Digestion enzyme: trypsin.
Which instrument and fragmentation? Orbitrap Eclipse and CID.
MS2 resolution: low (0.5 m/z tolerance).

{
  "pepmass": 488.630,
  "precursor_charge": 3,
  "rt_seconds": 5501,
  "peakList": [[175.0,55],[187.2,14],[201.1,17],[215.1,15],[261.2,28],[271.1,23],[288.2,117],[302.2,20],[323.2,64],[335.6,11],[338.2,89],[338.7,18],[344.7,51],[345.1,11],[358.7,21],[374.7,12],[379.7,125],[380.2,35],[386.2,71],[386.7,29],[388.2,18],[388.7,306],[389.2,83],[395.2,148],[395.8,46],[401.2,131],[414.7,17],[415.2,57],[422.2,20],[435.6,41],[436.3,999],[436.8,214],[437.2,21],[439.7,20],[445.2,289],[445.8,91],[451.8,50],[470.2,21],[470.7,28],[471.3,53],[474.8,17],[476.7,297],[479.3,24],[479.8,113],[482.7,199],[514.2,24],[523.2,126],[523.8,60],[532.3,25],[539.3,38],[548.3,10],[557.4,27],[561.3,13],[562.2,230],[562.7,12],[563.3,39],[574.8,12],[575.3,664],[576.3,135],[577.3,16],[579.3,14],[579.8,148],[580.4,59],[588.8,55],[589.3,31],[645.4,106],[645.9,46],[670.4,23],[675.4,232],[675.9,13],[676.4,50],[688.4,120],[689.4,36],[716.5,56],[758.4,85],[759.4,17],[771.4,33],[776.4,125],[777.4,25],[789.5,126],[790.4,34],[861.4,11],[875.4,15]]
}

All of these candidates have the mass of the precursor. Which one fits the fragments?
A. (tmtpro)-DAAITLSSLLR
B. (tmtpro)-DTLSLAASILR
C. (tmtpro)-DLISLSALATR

Answer A: (tmtpro)-DAAITLSSLLR. For the b and y ions, the match counts are 14 for A, 5 for B and 2 for C.

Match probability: 0.99
Annotation:
- 175.0: y1
- 288.2: y2
- 338.2: b4++
- 344.7: y6++
- 379.7: b5-H2O++
- 388.7: b5++
- 395.2: y7++
- 401.2: y3
- 436.3: b6-H2O++
- 445.2: b6++
- 451.8: y8++
- 479.8: b7-H2O++
- 482.7: precursor-H2O+++
- 523.2: y10++ or b8-H2O++
- 532.3: b8++
- 562.2: b3
- 575.3: y5
- 576.3: y5 iso1
- 579.8: b9-H2O++
- 588.8: b9++
- 645.4: b10++
- 670.4: y6-H2O
- 675.4: b4
- 688.4: y6
- 689.4: y6 iso1
- 758.4: b5-H2O
- 759.4: b5-H2O iso1
- 771.4: y7-H2O
- 776.4: b5
- 777.4: b5 iso1
- 789.5: y7
- 790.4: y7 iso1